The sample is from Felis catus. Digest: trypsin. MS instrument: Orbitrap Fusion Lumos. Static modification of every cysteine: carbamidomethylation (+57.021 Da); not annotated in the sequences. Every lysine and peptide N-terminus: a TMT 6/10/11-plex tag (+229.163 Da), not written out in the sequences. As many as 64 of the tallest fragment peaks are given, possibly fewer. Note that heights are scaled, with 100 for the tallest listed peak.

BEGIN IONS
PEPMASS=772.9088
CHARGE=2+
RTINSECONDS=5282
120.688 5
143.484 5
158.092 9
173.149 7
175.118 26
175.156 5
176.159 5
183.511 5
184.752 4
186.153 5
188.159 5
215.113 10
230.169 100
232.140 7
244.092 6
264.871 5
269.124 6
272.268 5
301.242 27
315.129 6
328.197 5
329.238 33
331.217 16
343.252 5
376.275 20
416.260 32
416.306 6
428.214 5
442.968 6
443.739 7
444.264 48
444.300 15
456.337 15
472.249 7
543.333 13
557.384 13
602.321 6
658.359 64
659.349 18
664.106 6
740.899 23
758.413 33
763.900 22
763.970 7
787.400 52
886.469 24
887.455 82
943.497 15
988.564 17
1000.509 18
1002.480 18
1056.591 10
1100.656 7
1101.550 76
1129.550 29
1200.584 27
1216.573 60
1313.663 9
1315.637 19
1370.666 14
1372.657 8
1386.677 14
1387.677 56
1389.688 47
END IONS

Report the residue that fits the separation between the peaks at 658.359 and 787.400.
That is a gap of 129.041, so it matches glutamate (E) (residue mass 129.043).

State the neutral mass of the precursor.
Taking the proton mass 1.00728 off the m/z and then multiplying by 2 gives 1543.803 Da.

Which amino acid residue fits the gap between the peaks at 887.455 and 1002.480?
For a gap of 115.025, the match is aspartate (D), with residue mass 115.027.

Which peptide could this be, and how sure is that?
VN(deam)VDEVGGEALGR
Estimated confidence: 99%
Lower-ranked matches: none found

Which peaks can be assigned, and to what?
158.092,y1-NH3+
175.118,y1+
215.113,y2-NH3+
230.169,cleaved tag
232.140,y2+
244.092,int(GGE)
301.242,a1+
315.129,int(GGEA)
328.197,y3-NH3+
329.238,b1+
416.260,y4+
444.264,b2+
543.333,b3+
602.321,y6+
658.359,b4+
659.349,y7+
758.413,y8+
763.900,parent-H2O++
787.400,b5+
886.469,b6+
887.455,y9+
943.497,b7+
1000.509,b8+
1002.480,y10+
1101.550,y11+
1129.550,b9+
1200.584,b10+
1216.573,y12+
1313.663,b11+

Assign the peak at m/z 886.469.
Peak at m/z 886.469, assigned b6+: the first 6 residues (VNVDEV), charge 1+.